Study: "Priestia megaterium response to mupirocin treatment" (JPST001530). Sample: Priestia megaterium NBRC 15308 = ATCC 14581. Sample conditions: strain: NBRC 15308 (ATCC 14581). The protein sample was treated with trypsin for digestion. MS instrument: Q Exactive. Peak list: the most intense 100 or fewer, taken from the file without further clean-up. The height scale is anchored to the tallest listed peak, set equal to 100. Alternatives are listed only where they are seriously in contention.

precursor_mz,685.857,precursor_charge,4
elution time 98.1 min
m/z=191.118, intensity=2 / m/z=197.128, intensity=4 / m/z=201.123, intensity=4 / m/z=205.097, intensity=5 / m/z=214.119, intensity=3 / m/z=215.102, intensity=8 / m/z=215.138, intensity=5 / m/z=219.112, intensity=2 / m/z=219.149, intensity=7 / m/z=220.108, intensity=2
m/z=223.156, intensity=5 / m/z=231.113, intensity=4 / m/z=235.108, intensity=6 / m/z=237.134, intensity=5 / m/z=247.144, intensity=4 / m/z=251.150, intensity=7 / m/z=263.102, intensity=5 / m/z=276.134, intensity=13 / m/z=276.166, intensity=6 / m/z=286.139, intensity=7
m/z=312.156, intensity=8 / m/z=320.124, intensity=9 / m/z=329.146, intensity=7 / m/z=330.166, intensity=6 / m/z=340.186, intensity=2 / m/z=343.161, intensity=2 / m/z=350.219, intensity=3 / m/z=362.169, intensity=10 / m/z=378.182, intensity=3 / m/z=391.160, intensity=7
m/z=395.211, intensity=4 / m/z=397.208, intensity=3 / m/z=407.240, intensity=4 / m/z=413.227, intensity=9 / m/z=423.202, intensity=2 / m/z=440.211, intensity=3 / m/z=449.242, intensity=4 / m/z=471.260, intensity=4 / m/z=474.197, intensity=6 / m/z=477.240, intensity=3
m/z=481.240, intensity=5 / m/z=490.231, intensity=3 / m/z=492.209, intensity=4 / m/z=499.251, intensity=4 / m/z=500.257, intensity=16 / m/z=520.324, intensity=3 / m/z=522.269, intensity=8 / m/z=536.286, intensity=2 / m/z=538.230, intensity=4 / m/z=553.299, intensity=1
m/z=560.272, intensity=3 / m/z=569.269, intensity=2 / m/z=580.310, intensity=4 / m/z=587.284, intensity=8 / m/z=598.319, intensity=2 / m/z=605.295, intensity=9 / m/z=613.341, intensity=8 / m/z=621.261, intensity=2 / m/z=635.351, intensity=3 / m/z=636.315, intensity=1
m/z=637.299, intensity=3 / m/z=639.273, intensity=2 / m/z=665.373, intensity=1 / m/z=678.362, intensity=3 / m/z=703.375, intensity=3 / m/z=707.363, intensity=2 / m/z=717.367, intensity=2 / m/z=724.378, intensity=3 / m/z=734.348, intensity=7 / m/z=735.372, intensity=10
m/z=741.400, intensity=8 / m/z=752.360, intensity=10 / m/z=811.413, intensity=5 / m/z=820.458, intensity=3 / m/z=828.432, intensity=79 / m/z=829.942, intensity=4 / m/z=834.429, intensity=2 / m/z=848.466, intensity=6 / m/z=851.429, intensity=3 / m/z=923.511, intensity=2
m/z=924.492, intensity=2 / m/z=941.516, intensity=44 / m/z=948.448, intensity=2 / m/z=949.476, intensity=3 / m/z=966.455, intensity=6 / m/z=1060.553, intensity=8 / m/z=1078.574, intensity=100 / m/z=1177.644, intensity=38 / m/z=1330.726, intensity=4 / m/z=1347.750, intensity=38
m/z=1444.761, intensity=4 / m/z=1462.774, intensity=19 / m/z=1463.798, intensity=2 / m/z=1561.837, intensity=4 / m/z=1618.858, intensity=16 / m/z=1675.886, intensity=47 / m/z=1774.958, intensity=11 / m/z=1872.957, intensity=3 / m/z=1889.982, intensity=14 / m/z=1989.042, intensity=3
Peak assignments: y2 +TR 276.166, y3 +H 413.227, y4 +S 500.257, y5 +L 613.341, y6 +Q 741.400, y7 +S 828.432, y8 +I 941.516, y8++ 471.260, y9 +H 1078.574, y10 +V 1177.644, y12 +GL 1347.750, y13 +D 1462.774, y14 +V 1561.837, y15 +G 1618.858, y16 +G 1675.886, y17 +V 1774.958, y18 +D 1889.982, y19 +V 1989.042, b2 +LT 215.138, b3 +D 330.166, b6 +FGA 605.295, b7 +F 752.360, b8 +V 851.429, b9 +D 966.455, y3-H2O 395.211, y6-NH3 724.378, y7-NH3 811.413, y8-H2O 923.511, y8-NH3 924.492, y12-NH3 1330.726, y12-H2O++ 665.373, y13-H2O 1444.761, y18-NH3 1872.957, b2-H2O 197.128, b3-H2O 312.156, b6-H2O 587.284, b7-H2O 734.348, b9-H2O 948.448, int(AF-CO) 191.118, int(IS) 201.123, int(FG) 205.097, int(VGG) 214.119, int(VD) 215.102, int(AF) 219.112, int(FV-CO) 219.149, int(HI-CO) 223.156, int(DF-CO) 235.108, int(VH) 237.134, int(FV) 247.144, int(HI) 251.150, int(DF) 263.102, int(FGA) 276.134, int(DGL) 286.139, int(DFG) 320.124, int(DVGG) 329.146, int(LVH) 350.219, int(FVD) 362.169, int(DFGA) 391.160, int(GLVH) 407.240, int(FGAF) 423.202
Top candidate: LTDFGAFVDVGGVDGLVHISQLSHTR
Match confidence: 0.99
Mods: none | Chemical formula: C122H190N34O38 | Theoretical neutral mass: 2739.3980 Da | Share of listed intensity explained: 83% | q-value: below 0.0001 | Source protein: S1 motif domain-containing protein (BG04_1262, A0A0B6AJK4) | Measured neutral mass: 2739.399 Da